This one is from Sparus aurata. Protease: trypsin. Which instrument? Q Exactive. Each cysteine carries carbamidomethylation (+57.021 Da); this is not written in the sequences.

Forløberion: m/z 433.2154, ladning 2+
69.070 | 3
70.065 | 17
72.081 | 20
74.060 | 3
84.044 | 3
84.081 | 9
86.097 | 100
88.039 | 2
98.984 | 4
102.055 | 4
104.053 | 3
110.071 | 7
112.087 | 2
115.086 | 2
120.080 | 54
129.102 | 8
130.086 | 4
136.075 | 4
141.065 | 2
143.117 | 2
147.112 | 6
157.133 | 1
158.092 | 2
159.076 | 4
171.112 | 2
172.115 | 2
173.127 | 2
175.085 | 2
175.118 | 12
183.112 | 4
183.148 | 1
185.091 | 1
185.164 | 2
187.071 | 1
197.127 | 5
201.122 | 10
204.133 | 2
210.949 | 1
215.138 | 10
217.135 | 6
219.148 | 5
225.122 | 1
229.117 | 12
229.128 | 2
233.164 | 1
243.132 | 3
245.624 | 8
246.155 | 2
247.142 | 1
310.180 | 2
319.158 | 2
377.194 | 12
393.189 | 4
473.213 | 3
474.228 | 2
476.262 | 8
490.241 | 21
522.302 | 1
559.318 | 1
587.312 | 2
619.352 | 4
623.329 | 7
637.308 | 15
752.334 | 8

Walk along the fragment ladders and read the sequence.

The precursor appears at m/z 433.2154 with charge 2+; its neutral mass is 864.416 Da.

y ladder, starting at 19.018 for water plus a proton, read from the C-terminus:
y1 175.118: +156.100 = R
y3 393.189: +218.071 = a mass that would fit A + M(+15.99), or M + S
y4 490.241: +97.052 = P
y5 637.308: +147.067 = F
y6 752.334: +115.026 = D
Mass difference, last y ion to MH+: 113.09 = L/I

These steps get as far as LDFP<218.071>R, leaving the gaps open. L = Leu or Ile.

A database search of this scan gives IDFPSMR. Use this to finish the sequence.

- SM: calculated 218.073, observed 218.071
Whole peptide: calculated 864.416 Da, measured 864.416.

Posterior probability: 99%
Fragment matches:
P immonium	70.065
L/I immonium	86.097
D immonium	88.039
M immonium	104.053
R-NH3 immonium	112.087
F immonium	120.080
y1-NH3	158.092
y1	175.118
PS internal	185.091
a2	201.122
b2	229.117
y4++	245.624
y5++	319.158
y3	393.189
y4-NH3	473.213
y4	490.241
y5	637.308
y6	752.334